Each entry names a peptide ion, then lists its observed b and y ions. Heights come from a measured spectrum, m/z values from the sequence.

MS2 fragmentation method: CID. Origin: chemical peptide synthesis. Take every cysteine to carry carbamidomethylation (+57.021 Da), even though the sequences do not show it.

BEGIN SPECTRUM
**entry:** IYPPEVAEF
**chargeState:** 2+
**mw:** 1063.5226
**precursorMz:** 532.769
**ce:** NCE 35
Product m/z;Abundance;ion
166.086;27;y1+
277.155;14;b2+
295.129;7;y2+
366.166;46;y3+
374.207;2;b3+
465.234;13;y4+
471.260;3;b4+
594.277;1;y5+
600.303;17;b5+
691.330;3;y6+
699.371;100;b6+
770.408;18;b7+
788.383;10;y7+
899.451;56;b8+
END SPECTRUM

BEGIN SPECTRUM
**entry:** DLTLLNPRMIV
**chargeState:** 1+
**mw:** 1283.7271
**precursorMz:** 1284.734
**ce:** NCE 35
Product m/z;Abundance;ion
362.211;1;y3+
443.250;1;b4+
518.312;1;y4+
556.334;1;b5+
615.365;10;y5+
670.377;1;b6+
729.408;2;y6+
767.430;1;b7+
842.492;2;y7+
923.531;9;b8+
955.576;3;y8+
1054.571;5;b9+
1056.623;3;y9+
1167.655;9;b10+
1169.708;100;y10+
END SPECTRUM

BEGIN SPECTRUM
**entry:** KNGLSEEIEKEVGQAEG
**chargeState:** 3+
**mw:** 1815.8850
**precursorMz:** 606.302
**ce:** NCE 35
Product m/z;Abundance;ion
205.082;2;y2+
207.129;1;b4++
243.145;1;b2+
276.119;6;y3+
300.167;1;b3+
315.166;1;b6++
379.688;1;b7++
404.178;3;y4+
409.206;1;y8++
413.251;1;b4+
436.230;5;b8++
461.199;15;y5+
500.751;3;b9++
530.269;2;y10++
560.267;6;y6+
564.798;5;b10++
629.320;10;b11++
629.325;10;b6+
659.312;1;y12++
678.854;56;b12++
689.310;2;y7+
707.365;21;b13++
758.368;3;b7+
759.370;2;y14++
771.394;100;b14++
787.881;1;y15++
806.912;100;b15++
817.405;3;y8+
844.902;3;y16++
871.434;8;b16++
871.452;8;b8+
946.448;2;y9+
1000.495;2;b9+
1128.589;1;b10+
1188.574;1;y11+
END SPECTRUM

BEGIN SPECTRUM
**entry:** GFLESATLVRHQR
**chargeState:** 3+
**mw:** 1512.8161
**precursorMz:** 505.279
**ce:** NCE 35
Product m/z;Abundance;ion
152.092;1;y2++
175.119;1;y1+
205.097;9;b2+
220.622;1;y3++
298.672;1;y4++
303.178;1;y2+
318.181;6;b3+
348.207;1;y5++
404.749;1;y6++
440.236;1;y3+
447.224;3;b4+
455.272;4;y7++
490.791;9;y8++
534.256;23;b5+
534.307;23;y9++
537.801;1;b10++
596.338;1;y4+
598.828;71;y10++
605.293;1;b6+
606.330;1;b11++
655.370;100;y11++
695.406;1;y5+
706.341;1;b7+
808.490;1;y6+
819.425;1;b8+
918.493;1;b9+
END SPECTRUM

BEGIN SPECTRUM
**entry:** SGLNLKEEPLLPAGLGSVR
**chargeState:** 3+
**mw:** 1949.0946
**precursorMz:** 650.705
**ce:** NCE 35
Product m/z;Abundance;ion
258.145;1;b3+
266.166;1;y5++
274.187;1;y2+
307.187;1;b6++
330.195;1;y7++
361.219;4;y3+
372.188;1;b4+
378.722;94;y8++
418.241;16;y4+
435.264;17;y9++
436.230;2;b8++
485.272;8;b5+
491.806;1;y10++
531.325;5;y5+
540.332;6;y11++
541.298;20;b10++
588.346;26;y6+
597.840;74;b11++
613.367;2;b6+
659.383;8;y7+
669.375;1;y13++
681.885;12;b13++
710.396;15;b14++
733.422;2;y14++
742.409;1;b7+
756.436;100;y8+
766.938;23;b15++
789.964;1;y15++
795.448;9;b16++
838.965;4;b17++
846.986;2;y16++
869.520;5;y9+
871.452;4;b8+
903.528;1;y17++
932.039;1;y18++
968.505;1;b9+
982.604;1;y10+
1079.657;1;y11+
1081.589;11;b10+
1194.673;31;b11+
1291.726;1;b12+
1362.763;1;b13+
1419.784;1;b14+
END SPECTRUM

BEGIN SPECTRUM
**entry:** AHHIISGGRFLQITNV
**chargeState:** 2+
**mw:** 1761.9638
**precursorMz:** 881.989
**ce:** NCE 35
Product m/z;Abundance;ion
333.177;3;y3+
346.162;14;b3+
387.206;1;b8++
446.261;6;y4+
459.246;22;b4+
465.257;1;b9++
524.301;3;y9++
572.330;16;b5+
574.320;6;y5+
595.333;6;b11++
596.328;2;y11++
659.362;56;b6+
687.404;2;y6+
709.412;2;y13++
715.904;100;b13++
716.384;100;b7+
766.428;54;b14++
773.405;6;b8+
777.941;64;y14++
823.450;94;b15++
834.472;5;y7+
846.471;7;y15++
929.506;11;b9+
990.573;3;y8+
1047.595;8;y9+
1076.575;8;b10+
1104.616;23;y10+
1189.659;36;b11+
1191.648;39;y11+
1304.732;45;y12+
1317.717;24;b12+
1417.816;16;y13+
1430.802;14;b13+
1531.849;2;b14+
1554.875;10;y14+
1645.892;1;b15+
END SPECTRUM

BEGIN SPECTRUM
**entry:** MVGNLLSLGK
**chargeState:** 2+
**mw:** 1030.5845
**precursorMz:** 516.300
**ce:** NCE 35
Product m/z;Abundance;ion
147.113;1;y1+
204.134;6;y2+
231.116;18;b2+
259.171;1;y5++
288.138;2;b3+
317.218;4;y3+
401.245;1;y8++
402.181;3;b4+
404.250;16;y4+
450.779;3;y9++
517.334;1;y5+
628.349;4;b6+
630.419;6;y6+
715.381;1;b7+
744.461;4;y7+
801.483;100;y8+
828.465;1;b8+
885.486;1;b9+
900.551;13;y9+
END SPECTRUM

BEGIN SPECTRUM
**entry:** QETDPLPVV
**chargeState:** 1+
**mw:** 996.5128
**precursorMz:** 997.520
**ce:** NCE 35
Product m/z;Abundance;ion
314.207;15;y3+
359.156;1;b3+
427.292;3;y4+
474.183;5;b4+
524.344;37;y5+
571.236;4;b5+
639.371;27;y6+
684.320;100;b6+
740.419;7;y7+
781.373;3;b7+
869.461;1;y8+
880.441;83;b8+
END SPECTRUM

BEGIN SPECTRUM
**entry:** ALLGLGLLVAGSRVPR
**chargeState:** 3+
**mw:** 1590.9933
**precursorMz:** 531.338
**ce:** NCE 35
Product m/z;Abundance;ion
175.119;1;y1+
185.128;7;b2+
186.124;1;y3++
264.174;1;y4++
272.172;1;y2+
298.213;5;b3+
307.690;1;y5++
336.201;3;y6++
355.234;3;b4+
371.240;3;y3+
371.720;3;y7++
421.254;4;y8++
468.318;12;b5+
477.796;6;y9++
525.340;16;b6+
562.849;43;y11++
611.388;4;b13++
614.373;1;y5+
619.391;8;y12++
638.424;4;b7+
647.901;51;y13++
660.922;2;b14++
671.395;1;y6+
704.443;100;y14++
709.448;1;b15++
742.432;1;y7+
751.508;2;b8+
841.500;1;y8+
850.576;2;b9+
921.613;1;b10+
978.635;1;b11+
END SPECTRUM